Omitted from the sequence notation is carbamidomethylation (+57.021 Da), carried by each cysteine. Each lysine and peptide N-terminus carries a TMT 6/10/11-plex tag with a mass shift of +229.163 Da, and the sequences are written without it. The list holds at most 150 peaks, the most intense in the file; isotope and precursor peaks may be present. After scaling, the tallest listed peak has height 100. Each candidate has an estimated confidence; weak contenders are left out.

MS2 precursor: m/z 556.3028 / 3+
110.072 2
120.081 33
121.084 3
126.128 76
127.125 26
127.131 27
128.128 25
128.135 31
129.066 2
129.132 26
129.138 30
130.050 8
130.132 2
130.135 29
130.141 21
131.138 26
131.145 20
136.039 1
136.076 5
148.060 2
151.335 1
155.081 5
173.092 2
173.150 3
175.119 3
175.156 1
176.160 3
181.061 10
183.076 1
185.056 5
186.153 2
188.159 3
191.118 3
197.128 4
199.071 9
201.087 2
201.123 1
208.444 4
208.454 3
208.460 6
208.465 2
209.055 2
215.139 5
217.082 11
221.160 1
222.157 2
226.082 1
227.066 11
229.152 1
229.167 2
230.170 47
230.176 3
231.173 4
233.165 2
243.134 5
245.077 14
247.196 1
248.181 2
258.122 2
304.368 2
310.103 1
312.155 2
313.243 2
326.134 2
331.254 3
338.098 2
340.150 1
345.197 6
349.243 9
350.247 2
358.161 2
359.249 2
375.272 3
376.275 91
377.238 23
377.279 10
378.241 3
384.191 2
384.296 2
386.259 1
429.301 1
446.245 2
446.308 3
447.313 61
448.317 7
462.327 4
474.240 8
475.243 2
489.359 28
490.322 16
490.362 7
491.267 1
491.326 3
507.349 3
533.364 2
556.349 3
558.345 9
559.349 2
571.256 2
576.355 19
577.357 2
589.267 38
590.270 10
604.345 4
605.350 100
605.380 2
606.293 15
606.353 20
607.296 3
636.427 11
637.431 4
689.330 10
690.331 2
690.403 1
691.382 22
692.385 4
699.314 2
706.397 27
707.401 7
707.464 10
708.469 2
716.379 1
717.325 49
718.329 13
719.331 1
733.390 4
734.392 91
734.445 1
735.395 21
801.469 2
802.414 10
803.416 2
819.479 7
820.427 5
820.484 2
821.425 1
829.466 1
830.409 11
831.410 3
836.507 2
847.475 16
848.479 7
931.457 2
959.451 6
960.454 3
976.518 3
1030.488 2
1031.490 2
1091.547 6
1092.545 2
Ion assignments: 376.275 [y1 +K], 447.313 [y2 +A], 576.355 [y3 +E], 691.382 [y4 +D], 820.427 [y5 +E], 377.238 [b1 +F], 490.322 [b2 +L], 605.350 [b3 +D], 734.392 [b4 +E], 847.475 [b5 +L], 976.518 [b6 +E], 1091.547 [b7 +D], 359.249 [y1-NH3], 429.301 [y2-H2O], 558.345 [y3-H2O], 802.414 [y5-H2O], 716.379 [b4-H2O], 829.466 [b5-H2O], 349.243 [a1], 462.327 [a2], 706.397 [a4], 819.479 [a5], 173.092 [int. EA-CO], 183.076 [int. EA-H2O], 201.087 [int. EA], 215.139 [int. EL-CO], 217.082 [int. DE-CO], 227.066 [int. DE-H2O], 243.134 [int. EL], 245.077 [int. DE], 340.150 [int. LDE-H2O], 358.161 [int. LDE], 120.081 [imm. F], 230.170 [cleaved tag], 126.128 [reporter], 127.125 [reporter], 127.131 [reporter], 128.128 [reporter], 128.135 [reporter], 129.132 [reporter], 129.138 [reporter], 130.132 [reporter], 130.135 [reporter], 130.141 [reporter], 131.138 [reporter], 131.145 [reporter], 121.084 [imm. F isotope], 231.173 [cleaved tag isotope], 350.247 [a1 isotope], 377.279 [y1 isotope], 378.241 [b1 isotope], 448.317 [y2 isotope], 491.326 [b2 isotope], 559.349 [y3-H2O isotope], 577.357 [y3 isotope], 606.353 [b3 isotope], 692.385 [y4 isotope], 707.401 [a4 isotope], 735.395 [b4 isotope], 803.416 [y5-H2O isotope], 820.484 [a5 isotope], 821.425 [y5 isotope], 848.479 [b5 isotope], 1092.545 [b7 isotope]
Interpretation: FLDELEDEAK (very strong)
Mods: only the fixed ones
Chemical formula: C69[13C]8H121N13[15N]2O25
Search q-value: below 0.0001
Protein match: Cytochrome c oxidase assembly factor 3 homolog, mitochondrial (COA3, Q9Y2R0)
Position in protein: 84-93
Observed mass: 1665.887 Da
Order taken from the database: none

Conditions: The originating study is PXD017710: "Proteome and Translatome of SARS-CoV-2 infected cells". The sample originates from Homo sapiens. The sample: run type: fraction series; material: cells; fraction: 2. Proteins were digested with trypsin. Run on Q Exactive HF, fragmented with HCD.